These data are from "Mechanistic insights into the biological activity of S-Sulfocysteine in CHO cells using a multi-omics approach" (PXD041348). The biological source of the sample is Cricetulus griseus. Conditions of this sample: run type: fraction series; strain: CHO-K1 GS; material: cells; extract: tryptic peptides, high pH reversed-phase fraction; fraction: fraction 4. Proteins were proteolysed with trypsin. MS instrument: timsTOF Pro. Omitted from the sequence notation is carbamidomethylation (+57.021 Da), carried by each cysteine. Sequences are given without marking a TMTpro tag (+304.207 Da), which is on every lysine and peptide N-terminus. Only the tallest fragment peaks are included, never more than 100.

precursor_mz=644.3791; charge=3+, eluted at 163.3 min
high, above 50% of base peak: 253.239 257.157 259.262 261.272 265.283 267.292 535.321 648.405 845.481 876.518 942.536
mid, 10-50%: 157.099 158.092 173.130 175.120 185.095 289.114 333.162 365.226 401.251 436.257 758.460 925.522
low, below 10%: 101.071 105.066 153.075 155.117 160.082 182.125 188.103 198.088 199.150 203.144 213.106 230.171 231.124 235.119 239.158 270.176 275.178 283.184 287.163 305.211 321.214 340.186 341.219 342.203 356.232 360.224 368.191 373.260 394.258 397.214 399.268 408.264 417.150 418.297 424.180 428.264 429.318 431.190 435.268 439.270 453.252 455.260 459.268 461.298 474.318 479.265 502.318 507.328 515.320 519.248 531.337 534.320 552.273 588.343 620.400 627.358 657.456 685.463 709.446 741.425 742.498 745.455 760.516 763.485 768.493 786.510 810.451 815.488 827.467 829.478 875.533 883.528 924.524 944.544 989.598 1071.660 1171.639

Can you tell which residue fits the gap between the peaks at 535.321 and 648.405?
They sit 113.084 apart, and that matches leucine or isoleucine (L/I) (residue mass 113.084).

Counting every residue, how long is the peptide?
Residues: 15.

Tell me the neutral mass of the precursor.
Computed: 1930.115 Da. Method: (m/z − 1.00728) × 3.

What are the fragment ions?
mz,ion
175.120,y1+ +R
373.260,y3+ +VV
588.343,y5+ +SQ
758.460,y7+ +IG
845.481,y8+ +S
942.536,y9+ +P
436.257,b1+ +M
535.321,b2+ +V
648.405,b3+ +L
876.518,b5+ +LD
989.598,b6+ +L
158.092,y1-NH3+
257.157,y2-NH3+
356.232,y3-NH3+
627.358,y6-H2O+
741.425,y7-NH3+
827.467,y8-H2O+
924.524,y9-H2O+
925.522,y9-NH3+
408.264,a1+
507.328,a2+
342.203,int. LLD
101.071,Imm-Q

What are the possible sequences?
MVLLDLPSIGSQVVR
Conf.: 99%